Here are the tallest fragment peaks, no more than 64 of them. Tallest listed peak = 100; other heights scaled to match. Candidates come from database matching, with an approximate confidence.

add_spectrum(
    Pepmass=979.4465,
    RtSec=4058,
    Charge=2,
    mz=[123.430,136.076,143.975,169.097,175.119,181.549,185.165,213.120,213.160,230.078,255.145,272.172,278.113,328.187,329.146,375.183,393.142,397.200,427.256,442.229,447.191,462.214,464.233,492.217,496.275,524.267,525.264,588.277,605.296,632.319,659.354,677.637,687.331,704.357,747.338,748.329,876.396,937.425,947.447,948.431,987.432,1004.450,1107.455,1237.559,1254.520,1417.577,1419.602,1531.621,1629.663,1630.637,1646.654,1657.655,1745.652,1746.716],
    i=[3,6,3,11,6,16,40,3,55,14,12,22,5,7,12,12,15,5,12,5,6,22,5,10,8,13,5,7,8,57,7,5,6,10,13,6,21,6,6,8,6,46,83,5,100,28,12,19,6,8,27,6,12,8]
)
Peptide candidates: {"VLVDNYFCGAEDGLSCPR": "99%"}
Precursor mass error: +3.8 ppm
Backbone bonds with an ion: 14 of 17
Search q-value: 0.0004
From protein: Mucin-5AC (MUC5AC, P98088)
Protein's organism: Homo sapiens
Neutral mass: 1956.878 Da
Order taken from the database: V1-L2, G9-A10, G13-L14
Peak identities:
  136.076 immonium Y
  175.119 y_1
  185.165 a_2
  213.160 b_2
  230.078 DN internal
  255.145 y_2-NH3
  272.172 y_2
  278.113 NY internal
  328.187 LVD internal
  329.146 VDN internal
  375.183 y_3
  393.142 DNY internal
  427.256 b_4
  442.229 LVDN internal
  462.214 y_4
  524.267 b_5-NH3
  632.319 y_6
  687.331 b_6-NH3
  704.357 b_6
  747.338 y_7
  876.396 y_8
  937.425 b_8-NH3
  987.432 y_10-NH3
  1004.450 y_10
  1107.455 y_11
  1254.520 y_12
  1417.577 y_13
  1531.621 y_14
  1646.654 y_15

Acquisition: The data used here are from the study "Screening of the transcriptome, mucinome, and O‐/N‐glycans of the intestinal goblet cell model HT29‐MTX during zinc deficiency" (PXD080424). Species of origin: Homo sapiens. The digestion used trypsin. For these measurements the instrument was Orbitrap Eclipse and fragmentation was done by HCD.